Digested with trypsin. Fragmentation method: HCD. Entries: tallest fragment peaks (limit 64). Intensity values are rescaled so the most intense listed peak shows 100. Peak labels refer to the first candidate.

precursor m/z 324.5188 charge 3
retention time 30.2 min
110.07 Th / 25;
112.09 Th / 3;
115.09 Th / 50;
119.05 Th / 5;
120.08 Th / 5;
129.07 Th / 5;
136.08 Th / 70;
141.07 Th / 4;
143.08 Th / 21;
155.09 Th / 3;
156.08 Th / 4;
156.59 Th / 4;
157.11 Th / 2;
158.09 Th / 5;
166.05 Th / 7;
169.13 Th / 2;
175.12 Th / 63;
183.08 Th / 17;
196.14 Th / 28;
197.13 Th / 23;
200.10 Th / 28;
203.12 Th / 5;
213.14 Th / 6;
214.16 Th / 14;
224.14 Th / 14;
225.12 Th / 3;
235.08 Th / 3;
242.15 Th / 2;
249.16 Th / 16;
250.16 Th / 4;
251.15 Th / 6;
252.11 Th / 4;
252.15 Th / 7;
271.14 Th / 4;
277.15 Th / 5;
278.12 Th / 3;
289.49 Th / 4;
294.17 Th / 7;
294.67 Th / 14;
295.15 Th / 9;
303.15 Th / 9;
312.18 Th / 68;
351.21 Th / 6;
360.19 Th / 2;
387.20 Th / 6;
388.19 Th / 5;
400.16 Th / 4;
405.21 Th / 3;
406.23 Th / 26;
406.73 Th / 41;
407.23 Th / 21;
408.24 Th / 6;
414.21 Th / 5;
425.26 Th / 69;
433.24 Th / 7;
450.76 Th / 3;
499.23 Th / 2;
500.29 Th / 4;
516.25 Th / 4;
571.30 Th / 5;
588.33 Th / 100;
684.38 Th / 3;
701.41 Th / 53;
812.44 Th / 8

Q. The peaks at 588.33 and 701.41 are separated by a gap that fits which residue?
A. A difference of 113.08 is observed; it matches leucine or isoleucine (L/I), residue mass 113.08.

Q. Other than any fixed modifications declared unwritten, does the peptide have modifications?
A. No, nothing to report.

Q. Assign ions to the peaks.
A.
* 175.12 = y1 +R
* 312.18 = y2 +H
* 156.59 = y2(2+)
* 425.26 = y3 +L
* 213.14 = y3(2+)
* 588.33 = y4 +Y
* 294.67 = y4(2+)
* 701.41 = y5 +L
* 351.21 = y5(2+)
* 450.76 = y7(2+) +AQ
* 143.08 = b2 +AA
* 271.14 = b3 +Q
* 157.11 = y1-H2O
* 158.09 = y1-NH3
* 294.17 = y2-H2O
* 408.24 = y3-NH3
* 571.30 = y4-NH3
* 684.38 = y5-NH3
* 812.44 = y6-NH3
* 406.73 = y6-NH3(2+)
* 115.09 = a2
* 200.10 = internal AQ
* 214.16 = internal QL-CO
* 242.15 = internal QL
* 249.16 = internal LY-CO
* 251.15 = internal LH
* 277.15 = internal LY
* 405.21 = internal QLY
* 414.21 = internal YLH
* 110.07 = immonium H
* 112.09 = immonium R-NH3
* 136.08 = immonium Y

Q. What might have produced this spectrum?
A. AAQLYLHR
ID confidence: 0.99

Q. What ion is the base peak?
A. m/z 588.33 is y4: the last 4 residues (YLHR), charge 1+.

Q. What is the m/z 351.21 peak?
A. The annotation at m/z 351.21 is y5(2+), which stands for the last 5 residues (LYLHR), charge 2+.

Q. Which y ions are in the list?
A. y1, y2, y3, y4, y5 and y7.